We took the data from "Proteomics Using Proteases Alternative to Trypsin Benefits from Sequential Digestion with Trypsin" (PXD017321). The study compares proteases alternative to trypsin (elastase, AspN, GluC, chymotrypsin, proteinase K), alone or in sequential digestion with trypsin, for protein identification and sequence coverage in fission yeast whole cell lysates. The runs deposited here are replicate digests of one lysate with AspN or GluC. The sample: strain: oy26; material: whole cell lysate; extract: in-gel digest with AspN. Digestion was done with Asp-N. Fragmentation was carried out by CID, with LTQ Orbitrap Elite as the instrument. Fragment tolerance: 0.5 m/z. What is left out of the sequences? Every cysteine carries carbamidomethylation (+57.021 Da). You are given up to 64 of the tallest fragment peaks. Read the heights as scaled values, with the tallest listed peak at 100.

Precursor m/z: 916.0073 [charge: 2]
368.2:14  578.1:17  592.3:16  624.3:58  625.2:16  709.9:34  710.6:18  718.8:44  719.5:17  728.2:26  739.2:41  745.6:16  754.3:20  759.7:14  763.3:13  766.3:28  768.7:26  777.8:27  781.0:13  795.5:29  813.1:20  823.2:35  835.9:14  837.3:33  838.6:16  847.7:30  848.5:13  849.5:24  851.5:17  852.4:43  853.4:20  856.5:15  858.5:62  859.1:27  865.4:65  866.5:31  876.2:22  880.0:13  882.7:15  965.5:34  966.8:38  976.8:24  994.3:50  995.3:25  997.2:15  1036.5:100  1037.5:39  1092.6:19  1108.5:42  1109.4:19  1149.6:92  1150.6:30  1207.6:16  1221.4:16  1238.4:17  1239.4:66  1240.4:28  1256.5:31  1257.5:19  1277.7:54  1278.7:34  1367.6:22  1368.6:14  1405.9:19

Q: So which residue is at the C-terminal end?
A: R, arginine.

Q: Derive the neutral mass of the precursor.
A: M = (m/z − 1.00728) × 2 = 1830.000 Da.

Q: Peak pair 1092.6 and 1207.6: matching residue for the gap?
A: The gap equals 115.0 and corresponds to aspartate (D), which has a residue mass of 115.0.

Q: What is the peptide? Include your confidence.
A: DAPAAKKIAIIDSTNFR
Chance of being right: 99%
Other candidates: none close

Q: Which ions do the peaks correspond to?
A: 624.3: y5+ | 625.2: y5+ isotope | 739.2: y6+ | 795.5: b8+ | 823.2: y15++ | 849.5: b9-NH3+ or y16-H2O++ | 852.4: y7+ | 853.4: y7+ isotope | 858.5: y16++ | 965.5: y8+ | 1036.5: y9+ | 1037.5: y9+ isotope | 1092.6: b11+ | 1149.6: y10+ | 1150.6: y10+ isotope | 1207.6: b12+ | 1277.7: y11+ | 1278.7: y11+ isotope | 1405.9: y12+

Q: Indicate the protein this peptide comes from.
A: Probable asparagine--tRNA ligase, cytoplasmic (nrs1, O94567), residues 124 to 140.

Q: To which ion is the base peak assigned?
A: Identity of m/z 1036.5: y9+ - the last 9 residues (AIIDSTNFR), charge 1+.

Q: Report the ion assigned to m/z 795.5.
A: Peak at m/z 795.5, assigned b8+: the first 8 residues (DAPAAKKI), charge 1+.

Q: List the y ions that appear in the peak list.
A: y5, y6, y7, y8, y9, y10, y11, y12, y15 and y16.